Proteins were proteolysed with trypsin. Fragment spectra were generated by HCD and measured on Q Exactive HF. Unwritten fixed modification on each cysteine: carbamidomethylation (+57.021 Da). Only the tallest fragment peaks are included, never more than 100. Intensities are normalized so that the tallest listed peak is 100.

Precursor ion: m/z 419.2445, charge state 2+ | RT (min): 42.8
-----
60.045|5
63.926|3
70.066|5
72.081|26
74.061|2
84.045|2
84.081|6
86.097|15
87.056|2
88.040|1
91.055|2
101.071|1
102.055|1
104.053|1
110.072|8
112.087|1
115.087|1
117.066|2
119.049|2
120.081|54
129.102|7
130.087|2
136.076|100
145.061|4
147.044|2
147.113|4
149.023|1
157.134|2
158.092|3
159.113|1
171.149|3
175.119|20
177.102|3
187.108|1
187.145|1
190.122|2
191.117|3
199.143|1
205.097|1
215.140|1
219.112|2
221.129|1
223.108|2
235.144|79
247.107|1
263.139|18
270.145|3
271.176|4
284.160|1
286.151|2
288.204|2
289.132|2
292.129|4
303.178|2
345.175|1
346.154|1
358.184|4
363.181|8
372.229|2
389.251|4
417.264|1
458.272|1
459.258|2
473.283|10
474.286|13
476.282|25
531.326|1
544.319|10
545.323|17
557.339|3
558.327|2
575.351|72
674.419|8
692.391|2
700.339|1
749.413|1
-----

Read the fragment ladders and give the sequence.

The neutral mass of the precursor (m/z 419.2445, 2+) is 836.474 Da.

y ions read from the C-terminal end; the starting point is water plus a proton (19.018):
y1 175.119: +156.101 = R
y2 288.204: +113.085 = L/I
y3 389.251: +101.047 = T
y4 476.282: +87.031 = S
y5 575.351: +99.069 = V
y6 674.419: +99.068 = V
Subtracting the last y ion from MH+: 163.06 = Y

With a calculated mass of 836.476 Da, YVVSTLR is the matched peptide. Note that the steps do not separate L from I.

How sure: confident, 99%
Ion assignments: imm. Y (136.08) | a2 (235.14) | y5 (575.35) | imm. V (72.08) | y4 (476.28) | y1 (175.12) | b2 (263.14) | imm. L/I (86.10) | y6 (674.42) | imm. S (60.05) | y2-17 (271.18) | y3 (389.25) | y5-18 (557.34) | y1-17 (158.09) | internal VV-28 (171.15) | y5-17 (558.33) | y4-17 (459.26) | imm. T (74.06) | y2 (288.20) | imm. R-17 (112.09) | internal TL-28 (187.15) | internal TL (215.14) | internal VS (187.11) | internal VS-28 (159.11) | y4-18 (458.27) | internal VV (199.14)